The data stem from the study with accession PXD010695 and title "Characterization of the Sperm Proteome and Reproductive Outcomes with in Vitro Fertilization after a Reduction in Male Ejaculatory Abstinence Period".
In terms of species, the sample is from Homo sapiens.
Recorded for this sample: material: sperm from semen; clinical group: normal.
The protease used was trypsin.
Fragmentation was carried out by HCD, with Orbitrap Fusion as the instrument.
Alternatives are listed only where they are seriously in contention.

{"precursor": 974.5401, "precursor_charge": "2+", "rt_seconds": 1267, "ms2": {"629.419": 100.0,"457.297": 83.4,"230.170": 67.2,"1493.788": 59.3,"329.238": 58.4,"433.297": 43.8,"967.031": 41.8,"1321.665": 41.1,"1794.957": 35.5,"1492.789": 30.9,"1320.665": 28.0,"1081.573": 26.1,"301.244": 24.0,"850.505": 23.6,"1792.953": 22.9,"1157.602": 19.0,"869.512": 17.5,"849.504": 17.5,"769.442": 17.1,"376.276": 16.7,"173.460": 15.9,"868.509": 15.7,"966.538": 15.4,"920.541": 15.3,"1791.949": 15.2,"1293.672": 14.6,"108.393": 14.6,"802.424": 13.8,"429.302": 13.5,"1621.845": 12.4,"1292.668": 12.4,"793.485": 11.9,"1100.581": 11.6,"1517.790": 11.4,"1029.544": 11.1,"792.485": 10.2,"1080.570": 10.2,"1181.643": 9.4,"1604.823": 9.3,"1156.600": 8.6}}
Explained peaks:
629.419	y4
457.297	b2
230.170	whole tag
329.238	b1
433.297	y2
1081.573	b8-18
301.244	a1
850.505	b6-18
849.504	y6
769.442	b5
376.276	y1
868.509	b6
920.541	y7
1293.672	y10
429.302	a2
792.485	y5
1080.570	y8
1156.600	b9
Peptide: (tmt)-VQPTNVC(cam)AGYPVGK(tmt) (very strong)
Chemical formula: C81[13C]8H144N20[15N]2O24S; Calculated mass: 1947.0654 Da; Bond coverage: 11 of 13; Protein: Acrosin (ACR, P10323); Position in protein: 219-232